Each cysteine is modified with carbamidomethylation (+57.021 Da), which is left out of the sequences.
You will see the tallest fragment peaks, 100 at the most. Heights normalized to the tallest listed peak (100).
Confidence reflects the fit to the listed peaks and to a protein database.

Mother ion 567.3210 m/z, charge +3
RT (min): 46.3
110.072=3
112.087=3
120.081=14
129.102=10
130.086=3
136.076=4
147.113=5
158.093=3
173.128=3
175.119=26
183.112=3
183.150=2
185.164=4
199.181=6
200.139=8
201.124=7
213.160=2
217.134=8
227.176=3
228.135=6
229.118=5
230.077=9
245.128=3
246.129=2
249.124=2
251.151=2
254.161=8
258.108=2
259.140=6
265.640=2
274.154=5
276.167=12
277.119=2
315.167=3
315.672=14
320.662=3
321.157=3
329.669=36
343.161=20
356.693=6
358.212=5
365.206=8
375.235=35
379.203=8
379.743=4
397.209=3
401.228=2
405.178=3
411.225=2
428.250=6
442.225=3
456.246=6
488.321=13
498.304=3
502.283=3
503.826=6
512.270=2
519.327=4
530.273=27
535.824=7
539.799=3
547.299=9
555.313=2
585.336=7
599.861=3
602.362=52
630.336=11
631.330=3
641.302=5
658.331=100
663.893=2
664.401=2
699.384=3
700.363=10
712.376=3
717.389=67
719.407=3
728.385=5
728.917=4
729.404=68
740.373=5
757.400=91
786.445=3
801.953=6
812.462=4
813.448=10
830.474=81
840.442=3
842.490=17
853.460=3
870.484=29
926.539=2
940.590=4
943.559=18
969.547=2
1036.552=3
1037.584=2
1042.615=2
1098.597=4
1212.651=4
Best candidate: PRFEQVILDNIVTR, almost certain
Calculated monoisotopic mass: 1698.9417 Da
Intensity explained: 84%
Bond coverage: 13 of 13
Residues whose order the peaks leave open: none
Annotation:
658.33  b5
757.40  b6
830.47  y7
729.40  a6
717.39  y6
602.36  y5
329.67  b5++
375.24  y3
870.48  b7
530.27  b4
175.12  y1
343.16  int. LDN
943.56  y8
842.49  a7
120.08  immonium F
488.32  y4
276.17  y2
630.34  a5
700.36  y6-NH3
813.45  y7-NH3
230.08  int. DN
200.14  int. QV-CO
379.20  b6++
254.16  b2
201.12  int. VT
585.34  y5-NH3
259.14  y2-NH3
199.18  int. IL-CO
228.14  int. QV
801.95  y13++
428.25  int. NIVT
456.25  int. ILDN
740.37  b6-NH3
358.21  y3-NH3
641.30  b5-NH3
229.12  int. LD
812.46  y7-H2O
1098.60  b9
185.16  int. VI-CO
183.11  int. VT-H2O
320.66  b5-H2O++
321.16  b5-NH3++
227.18  int. IL
699.38  y6-H2O
112.09  immonium R-NH3
158.09  y1-NH3
853.46  b7-NH3
405.18  int. FEQ
173.13  int. VT-CO
265.64  b4++
277.12  int. FE
926.54  y8-NH3
213.16  int. VI
258.11  int. EQ
249.12  int. FE-CO
401.23  b3

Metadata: The sample: run type: standard. Which fragmentation method? HCD. Sample: chemically synthesised peptides.